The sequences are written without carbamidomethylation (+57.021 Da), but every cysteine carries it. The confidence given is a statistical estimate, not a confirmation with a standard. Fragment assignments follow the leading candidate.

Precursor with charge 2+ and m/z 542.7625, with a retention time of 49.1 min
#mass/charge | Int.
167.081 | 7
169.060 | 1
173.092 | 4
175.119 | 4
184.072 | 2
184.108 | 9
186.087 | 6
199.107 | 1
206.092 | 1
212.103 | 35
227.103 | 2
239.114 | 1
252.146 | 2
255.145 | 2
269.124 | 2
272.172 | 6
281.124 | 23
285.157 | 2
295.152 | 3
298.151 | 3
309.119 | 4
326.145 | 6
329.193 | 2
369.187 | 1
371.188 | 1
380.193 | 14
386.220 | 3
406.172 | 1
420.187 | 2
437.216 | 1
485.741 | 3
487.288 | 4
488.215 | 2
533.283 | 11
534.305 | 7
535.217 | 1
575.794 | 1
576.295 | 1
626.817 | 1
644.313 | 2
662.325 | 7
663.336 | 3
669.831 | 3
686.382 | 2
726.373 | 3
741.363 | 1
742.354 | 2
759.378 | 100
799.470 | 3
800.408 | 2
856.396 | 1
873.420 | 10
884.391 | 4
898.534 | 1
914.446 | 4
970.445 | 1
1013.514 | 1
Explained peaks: 175.119 = y1 +R; 272.172 = y2 +P; 533.283 = y4 +FN; 662.325 = y5 +E; 759.378 = y6 +P; 380.193 = y6^2; 873.420 = y7 +N; 437.216 = y7^2; 485.741 = y8^2 +P; 212.103 = b3 +GGP; 326.145 = b4 +N; 255.145 = y2-NH3; 369.187 = y3-NH3; 644.313 = y5-H2O; 741.363 = y6-H2O; 742.354 = y6-NH3; 371.188 = y6-H2O^2; 856.396 = y7-NH3; 309.119 = b4-NH3; 406.172 = b5-NH3; 535.217 = b6-NH3; 184.108 = a3; 298.151 = a4; 199.107 = PE-CO internal; 227.103 = PE internal; 269.124 = GPN internal; 488.215 = NPEF internal
Peptide call: GGPNPEFNPR - 0.99
Molecular formula: C47H69N15O15 | Monoisotopic mass: 1083.5098 Da | Mass error: +0.6 ppm | Matched intensity: 70% | Backbone bonds with an ion: 7 of 9 | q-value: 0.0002 | Termini: one end was not made by the enzyme | Residues whose order the peaks leave open: F7-N8

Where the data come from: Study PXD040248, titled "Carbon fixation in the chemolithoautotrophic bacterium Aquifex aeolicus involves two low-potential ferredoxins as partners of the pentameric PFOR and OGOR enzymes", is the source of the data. Sample: Aquifex aeolicus. Peptides were generated by digestion with trypsin. Mass spectrometer Q Exactive, fragmentation HCD.